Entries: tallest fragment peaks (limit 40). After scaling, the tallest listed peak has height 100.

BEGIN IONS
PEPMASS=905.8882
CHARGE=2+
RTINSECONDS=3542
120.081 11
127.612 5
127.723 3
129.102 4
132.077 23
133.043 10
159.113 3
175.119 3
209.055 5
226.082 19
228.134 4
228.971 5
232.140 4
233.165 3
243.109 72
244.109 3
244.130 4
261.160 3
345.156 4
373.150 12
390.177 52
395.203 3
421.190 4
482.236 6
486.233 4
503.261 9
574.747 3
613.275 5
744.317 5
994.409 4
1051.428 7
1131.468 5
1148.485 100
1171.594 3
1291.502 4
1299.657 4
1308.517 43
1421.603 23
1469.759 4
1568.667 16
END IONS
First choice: NQFLC[Carbamidomethyl]PGSYMMSYGR
Confidence in the match: 99%
Close rivals: -
Elemental formula: C78H115N21O23S3; Theoretical neutral mass: 1809.7637 Da; Precursor mass error: -1.0 ppm; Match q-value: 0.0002; Measured neutral mass: 1809.762 Da; Stretches of unproven order: N1-Q2, S8-Y9
Labelled peaks:
immonium F 120.081
immonium C(cam) 133.043
y1+ 175.119
b2-NH3+ 226.082
y2+ 232.140
FL-CO internal 233.165
b2+ 243.109
FL internal 261.160
b3-NH3+ 373.150
b3+ 390.177
y3+ 395.203
FLC[Carbamidomethyl] internal 421.190
y4+ 482.236
b4-NH3+ 486.233
b4+ 503.261
y10++ 574.747
y5+ 613.275
y6+ 744.317
y8+ 994.409
y9+ 1051.428
y10-NH3+ 1131.468
y10+ 1148.485
y11+ 1308.517
y12+ 1421.603
y13+ 1568.667

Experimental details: Sample conditions: organism: Metallosphaera javensis; material: whole cells; treatment: none (host monoculture). Peptides were produced with trypsin as the protease. For these measurements the instrument was Orbitrap Exploris 480 and fragmentation was done by HCD.